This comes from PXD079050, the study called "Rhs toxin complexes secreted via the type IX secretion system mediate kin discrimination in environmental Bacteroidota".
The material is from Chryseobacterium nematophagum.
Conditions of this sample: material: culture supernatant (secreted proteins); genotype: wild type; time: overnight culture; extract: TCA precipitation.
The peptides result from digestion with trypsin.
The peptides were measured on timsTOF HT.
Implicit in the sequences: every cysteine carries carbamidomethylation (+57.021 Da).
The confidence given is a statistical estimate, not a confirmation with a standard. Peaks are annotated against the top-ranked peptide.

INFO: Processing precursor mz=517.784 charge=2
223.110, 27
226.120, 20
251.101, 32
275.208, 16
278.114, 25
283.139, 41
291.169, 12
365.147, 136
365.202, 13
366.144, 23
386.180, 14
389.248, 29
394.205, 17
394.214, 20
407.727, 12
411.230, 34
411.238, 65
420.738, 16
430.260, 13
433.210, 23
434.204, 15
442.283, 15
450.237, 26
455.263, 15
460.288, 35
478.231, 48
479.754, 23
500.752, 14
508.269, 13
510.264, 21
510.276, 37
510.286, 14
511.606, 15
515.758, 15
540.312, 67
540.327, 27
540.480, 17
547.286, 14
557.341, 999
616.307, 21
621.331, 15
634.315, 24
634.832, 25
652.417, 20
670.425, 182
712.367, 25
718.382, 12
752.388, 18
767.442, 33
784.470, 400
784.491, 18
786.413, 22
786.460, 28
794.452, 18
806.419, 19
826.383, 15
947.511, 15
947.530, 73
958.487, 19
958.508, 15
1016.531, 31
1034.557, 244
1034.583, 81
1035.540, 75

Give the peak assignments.
275.208 [y2], 389.248 [y3], 460.288 [y4], 557.341 [y5], 670.425 [y6], 784.470 [y7], 947.530 [y8], 251.101 [b2], 365.147 [b3], 478.231 [b4], 540.312 [y5-NH3], 767.442 [y7-NH3], 223.110 [a2], 450.237 [a4], 1034.557 [prec], 278.114 [internal YN], 283.139 [internal PAN], 411.238 [internal PANK]

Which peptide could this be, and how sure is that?
SYNIPANKK (confident, 99%)

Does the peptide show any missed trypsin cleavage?
Yes: after K8 (1 in all).

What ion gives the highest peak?
Ion y5 is the peak at m/z 557.341: the last 5 residues (PANKK), charge 1+.

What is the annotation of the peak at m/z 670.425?
The ion at m/z 670.425 is y6, corresponding to the last 6 residues (IPANKK), charge 1+.